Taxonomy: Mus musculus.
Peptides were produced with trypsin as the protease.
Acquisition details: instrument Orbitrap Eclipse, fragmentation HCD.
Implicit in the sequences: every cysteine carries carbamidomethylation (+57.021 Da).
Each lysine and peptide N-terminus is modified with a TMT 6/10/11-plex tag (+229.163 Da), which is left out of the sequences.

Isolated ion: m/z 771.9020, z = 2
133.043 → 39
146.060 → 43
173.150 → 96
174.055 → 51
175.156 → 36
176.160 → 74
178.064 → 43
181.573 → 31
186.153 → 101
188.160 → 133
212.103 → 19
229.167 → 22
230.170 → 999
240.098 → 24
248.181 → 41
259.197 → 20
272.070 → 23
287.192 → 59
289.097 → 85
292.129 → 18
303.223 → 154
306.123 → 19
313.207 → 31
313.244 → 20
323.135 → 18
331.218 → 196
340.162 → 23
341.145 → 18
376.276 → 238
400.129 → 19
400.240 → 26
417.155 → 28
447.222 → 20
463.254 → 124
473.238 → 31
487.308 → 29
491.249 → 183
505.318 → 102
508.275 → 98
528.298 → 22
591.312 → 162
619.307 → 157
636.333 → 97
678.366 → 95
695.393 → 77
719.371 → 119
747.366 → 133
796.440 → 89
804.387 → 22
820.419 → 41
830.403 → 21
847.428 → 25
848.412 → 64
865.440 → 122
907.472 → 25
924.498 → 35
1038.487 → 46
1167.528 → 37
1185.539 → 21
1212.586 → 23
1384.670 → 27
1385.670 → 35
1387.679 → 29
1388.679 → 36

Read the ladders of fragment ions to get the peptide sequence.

The precursor sits at m/z 771.9020 with charge 2+, so the neutral mass is 1541.789 Da.

Reading from the C-terminal end, the y series starts at water plus a proton (19.018):
y1 376.276: +357.258 = K(+229.16)
y2 505.318: +129.042 = E
y3 695.393: +190.075 = W(+3.99)
y4 796.440: +101.047 = T
y5 924.498: +128.058 = Q
y7 1212.586: +288.088 = a mass that would fit C(+57.02) + Q
What remains between the final y ion and the whole peptide (MH+)? 330.21 = T with the terminal +229.16

Start at 1.007 (a proton) and follow the b series from the N-terminus:
b1 331.218: +330.211 = T with the terminal +229.16
b2 491.249: +160.031 = C(+57.02)
b3 619.307: +128.058 = Q
b4 747.366: +128.059 = Q
b5 848.412: +101.046 = T
b6 1038.487: +190.075 = W(+3.99)
b7 1167.528: +129.041 = E
Beyond the last b ion, up to the whole peptide (MH+, less water): 357.26 = K(+229.16)

We match the spectrum to TCQQTW(kyn)EK, calculated mass 1541.791 Da.

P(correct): 0.90
What each peak is: Imm-C(cam) at 133.043, tag ion at 230.170, internal CQ at 289.097, internal TW(kyn) at 292.129, a1 at 303.223, b1 at 331.218, y1 at 376.276, internal CQQ at 417.155, a2 at 463.254, b2-H2O at 473.238, y2-H2O at 487.308, b2 at 491.249, y2 at 505.318, a3 at 591.312, b3 at 619.307, y3-NH3 at 678.366, y3 at 695.393, a4 at 719.371, b4 at 747.366, y4 at 796.440, a5 at 820.419, b5-H2O at 830.403, b5 at 848.412, y5-NH3 at 907.472, y5 at 924.498, b6 at 1038.487, b7 at 1167.528, y7 at 1212.586